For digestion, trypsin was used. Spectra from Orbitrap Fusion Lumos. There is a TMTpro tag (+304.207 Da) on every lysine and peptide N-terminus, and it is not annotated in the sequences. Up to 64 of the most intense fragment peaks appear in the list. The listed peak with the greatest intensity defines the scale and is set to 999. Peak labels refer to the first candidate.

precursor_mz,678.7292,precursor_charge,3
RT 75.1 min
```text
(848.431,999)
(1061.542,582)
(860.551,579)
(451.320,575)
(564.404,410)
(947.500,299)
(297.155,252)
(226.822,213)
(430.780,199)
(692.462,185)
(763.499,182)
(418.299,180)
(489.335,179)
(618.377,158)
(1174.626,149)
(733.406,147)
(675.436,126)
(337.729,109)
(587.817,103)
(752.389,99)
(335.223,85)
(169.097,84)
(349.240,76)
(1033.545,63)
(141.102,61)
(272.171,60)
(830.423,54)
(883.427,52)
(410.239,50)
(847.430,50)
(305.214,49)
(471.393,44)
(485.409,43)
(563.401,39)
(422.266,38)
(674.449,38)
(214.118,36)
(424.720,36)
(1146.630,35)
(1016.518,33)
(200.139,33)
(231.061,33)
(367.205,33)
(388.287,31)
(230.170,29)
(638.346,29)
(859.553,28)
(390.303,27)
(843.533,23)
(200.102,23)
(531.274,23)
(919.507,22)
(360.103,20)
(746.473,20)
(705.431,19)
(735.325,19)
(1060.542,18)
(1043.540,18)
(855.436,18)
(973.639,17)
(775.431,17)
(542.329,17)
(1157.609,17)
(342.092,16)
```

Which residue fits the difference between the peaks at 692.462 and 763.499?
Subtraction gives 71.037, which matches the residue mass of alanine (A) (71.037).

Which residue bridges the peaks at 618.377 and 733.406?
It works out to 115.029, which fits aspartate (D) (residue mass 115.027).

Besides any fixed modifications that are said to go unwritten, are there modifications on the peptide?
No, none to report.

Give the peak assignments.
y1 +K at 451.320 | y2 +L at 564.404 | y3 +Q at 692.462 | y4 +A at 763.499 | y5 +P at 860.551 | y5++ at 430.780 | y6 +L at 973.639 | b1 +L at 418.299 | b2 +A at 489.335 | b3 +E at 618.377 | b4 +D at 733.406 | b5 +D at 848.431 | b6 +V at 947.500 | b7 +N at 1061.542 | b8 +L at 1174.626 | y3-H2O at 674.449 | y3-NH3 at 675.436 | y4-NH3 at 746.473 | y5-NH3 at 843.533 | y5-NH3++ at 422.266 | b5-H2O at 830.423 | b7-H2O at 1043.540 | b8-NH3 at 1157.609 | a1 at 390.303 | a6 at 919.507 | a7 at 1033.545 | a8 at 1146.630 | int(PA-CO) at 141.102 | int(PA) at 169.097 | int(AQ) at 200.102 | int(VN) at 214.118 | int(DD) at 231.061 | int(PAQ) at 297.155 | int(EDD-H2O) at 342.092 | int(EDD) at 360.103 | int(LPAQ) at 410.239 | intact tag at 305.214

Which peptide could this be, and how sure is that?
LAEDDVNLPAQLK
Assignment confidence: 0.99